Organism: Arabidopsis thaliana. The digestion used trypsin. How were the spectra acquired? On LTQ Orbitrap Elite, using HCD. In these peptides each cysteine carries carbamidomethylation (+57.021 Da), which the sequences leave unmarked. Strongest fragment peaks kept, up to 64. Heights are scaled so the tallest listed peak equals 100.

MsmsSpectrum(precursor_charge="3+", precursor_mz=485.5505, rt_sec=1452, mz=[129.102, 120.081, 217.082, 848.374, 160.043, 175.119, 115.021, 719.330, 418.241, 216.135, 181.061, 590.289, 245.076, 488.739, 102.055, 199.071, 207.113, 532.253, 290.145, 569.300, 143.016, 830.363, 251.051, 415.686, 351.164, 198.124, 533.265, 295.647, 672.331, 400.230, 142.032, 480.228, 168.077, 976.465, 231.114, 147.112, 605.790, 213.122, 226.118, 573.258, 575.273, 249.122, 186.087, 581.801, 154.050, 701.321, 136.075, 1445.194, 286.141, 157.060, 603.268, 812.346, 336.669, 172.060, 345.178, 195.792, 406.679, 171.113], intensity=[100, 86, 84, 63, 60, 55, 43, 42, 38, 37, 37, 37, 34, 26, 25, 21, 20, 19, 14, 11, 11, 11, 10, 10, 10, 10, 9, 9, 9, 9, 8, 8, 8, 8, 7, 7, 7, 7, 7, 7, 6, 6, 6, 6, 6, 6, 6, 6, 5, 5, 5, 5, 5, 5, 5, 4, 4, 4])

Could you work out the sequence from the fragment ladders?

Precursor record: m/z 485.5505 | charge 3+ | neutral mass 1453.630 Da.

In the y series, reading runs from the C-terminus and begins at water plus a proton (19.018):
y1 175.119: +156.101 = R
y2 290.145: +115.026 = D
y3 418.241: +128.096 = K
y4 533.265: +115.024 = D
y5 590.289: +57.024 = G
y6 719.330: +129.041 = E
y7 848.374: +129.044 = E
y8 976.465: +128.091 = K
MH+ - last y ion: 478.17 = a gap (residues unknown)

From these steps alone: {478.17}KEEGDKDR.

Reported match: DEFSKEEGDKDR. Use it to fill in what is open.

478.17: DEFS, 478.170 by calculation
Peptide mass: 1453.632 Da (calculated).

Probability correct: 99%
Ions assigned:
Imm-E 102.055
Imm-F 120.081
y1 175.119
SK-H2O internal 198.124
SK internal 216.135
a2 217.082
b2 245.076
y2 290.145
y5²⁺ 295.647
SKE internal 345.178
y6-H2O²⁺ 351.164
y3-H2O 400.230
y7-H2O²⁺ 415.686
y3 418.241
y8-NH3²⁺ 480.228
y8²⁺ 488.739
y9²⁺ 532.253
y4 533.265
y5-NH3 573.258
y5 590.289
y10²⁺ 605.790
y6-H2O 701.321
y6 719.330
y7-H2O 830.363
y7 848.374
y8 976.465